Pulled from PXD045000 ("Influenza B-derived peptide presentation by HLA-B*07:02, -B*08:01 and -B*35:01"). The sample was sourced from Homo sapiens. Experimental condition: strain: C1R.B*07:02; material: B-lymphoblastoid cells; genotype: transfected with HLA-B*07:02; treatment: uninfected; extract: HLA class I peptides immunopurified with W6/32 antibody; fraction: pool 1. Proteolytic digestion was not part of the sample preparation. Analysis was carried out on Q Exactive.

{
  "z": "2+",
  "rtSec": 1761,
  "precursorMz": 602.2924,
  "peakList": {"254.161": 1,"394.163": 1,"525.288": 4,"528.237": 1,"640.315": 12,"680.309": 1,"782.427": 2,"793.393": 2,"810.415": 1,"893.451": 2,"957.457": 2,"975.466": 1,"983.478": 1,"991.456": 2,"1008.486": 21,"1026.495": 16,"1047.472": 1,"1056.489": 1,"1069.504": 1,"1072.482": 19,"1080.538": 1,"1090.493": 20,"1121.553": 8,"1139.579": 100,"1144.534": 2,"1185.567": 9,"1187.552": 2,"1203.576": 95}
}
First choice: RPRDDGLM[Oxidation]DL, 0.90
Mods: oxidation on M8
Intensity explained: 51%
Backbone bonds with an ion: 7 of 9
Source protein: C-myc promoter-binding protein (DENND4A, Q7Z401)
Position in protein: 533-542
Taxon: Homo sapiens
Measured neutral mass: 1202.570 Da
Order not fixed by the main ion series: R3-D4, G6-L7
Assigned peaks: 394.163 = y3, 1047.472 = y9, 254.161 = b2, 525.288 = b4, 640.315 = b5, 810.415 = b7, 957.457 = b8, 1072.482 = b9, 983.478 = y9-64, 680.309 = b6-17, 793.393 = b7-17, 893.451 = b8-64, 1008.486 = b9-64, 528.237 = b9-17^2, 782.427 = a7, 1203.576 = precursor